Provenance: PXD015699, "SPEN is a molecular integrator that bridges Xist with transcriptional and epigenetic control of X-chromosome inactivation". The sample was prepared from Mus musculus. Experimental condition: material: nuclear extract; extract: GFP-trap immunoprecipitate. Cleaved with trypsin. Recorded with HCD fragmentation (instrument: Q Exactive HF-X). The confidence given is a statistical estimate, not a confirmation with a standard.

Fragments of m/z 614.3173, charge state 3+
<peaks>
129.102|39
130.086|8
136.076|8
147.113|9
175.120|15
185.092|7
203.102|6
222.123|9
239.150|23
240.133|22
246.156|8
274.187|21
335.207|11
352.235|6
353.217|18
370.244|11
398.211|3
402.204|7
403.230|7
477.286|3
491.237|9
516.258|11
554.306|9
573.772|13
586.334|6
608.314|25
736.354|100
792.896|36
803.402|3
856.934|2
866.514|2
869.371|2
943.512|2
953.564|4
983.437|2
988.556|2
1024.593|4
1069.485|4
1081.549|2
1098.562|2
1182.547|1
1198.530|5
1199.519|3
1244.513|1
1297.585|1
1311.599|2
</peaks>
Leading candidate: QKLPLDDLDREDEVR
Certainty: 0.99
Modified residues: none
Chemical formula: C77H129N23O29
Calculated monoisotopic mass: 1839.9327 Da
Precursor error: -1.4 ppm
Backbone bonds with an ion: 8 of 14
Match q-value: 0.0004
From protein: Nuclear pore complex protein Nup107 (Nup107, Q8BH74)
Taxon: Mus musculus
Precursor neutral mass: 1839.930 Da
Order taken from the database: Q1-K2, P4-D6, L8-D9, R10-D12
What each peak is:
m/z 175.120: y1
m/z 239.150: b2-H2O
m/z 240.133: b2-NH3
m/z 274.187: y2
m/z 352.235: b3-H2O
m/z 353.217: b3-NH3
m/z 370.244: b3
m/z 402.204: y6++
m/z 403.230: y3
m/z 491.237: y12+++
m/z 516.258: y8++
m/z 573.772: y9++
m/z 608.314: p-H2O+++
m/z 736.354: y12++
m/z 792.896: y13++
m/z 803.402: y6